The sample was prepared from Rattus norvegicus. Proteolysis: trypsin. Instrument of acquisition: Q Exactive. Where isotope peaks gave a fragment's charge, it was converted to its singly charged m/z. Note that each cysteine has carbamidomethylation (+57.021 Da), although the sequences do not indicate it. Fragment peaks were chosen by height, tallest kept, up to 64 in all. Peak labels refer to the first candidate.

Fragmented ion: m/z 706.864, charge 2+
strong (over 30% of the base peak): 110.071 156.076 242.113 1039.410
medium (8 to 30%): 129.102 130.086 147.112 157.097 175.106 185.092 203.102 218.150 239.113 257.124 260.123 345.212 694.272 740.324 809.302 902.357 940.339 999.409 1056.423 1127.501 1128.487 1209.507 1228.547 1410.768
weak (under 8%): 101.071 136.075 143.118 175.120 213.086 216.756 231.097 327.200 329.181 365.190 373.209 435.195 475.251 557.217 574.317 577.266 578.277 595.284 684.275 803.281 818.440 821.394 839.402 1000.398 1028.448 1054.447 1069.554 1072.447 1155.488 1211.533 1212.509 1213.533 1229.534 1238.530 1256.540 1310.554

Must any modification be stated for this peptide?
No.

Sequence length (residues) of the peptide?
12 amino acid residues.

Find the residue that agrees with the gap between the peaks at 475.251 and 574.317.
For a gap of 99.066, the match is valine (V), with residue mass 99.068.

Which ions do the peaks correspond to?
147.112 y1, 218.150 y2, 475.251 y4, 574.317 y5, 818.440 y7, 1069.554 y9, 231.097 b2, 595.284 b5, 839.402 b7, 129.102 y1-H2O, 130.086 y1-NH3, 329.181 y3-NH3, 213.086 b2-H2O, 577.266 b5-H2O, 821.394 b7-H2O, 203.102 a2, 365.190 internal-LNH, 101.071 Q immonium, 110.071 H immonium

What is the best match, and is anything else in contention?
ETLNHLMVEQAK - 99%

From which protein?
Unconventional myosin-Va (Myo5a, Q9QYF3), residues 1039 to 1050.

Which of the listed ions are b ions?
b2, b5 and b7.

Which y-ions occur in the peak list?
y1, y2, y4, y5, y7 and y9.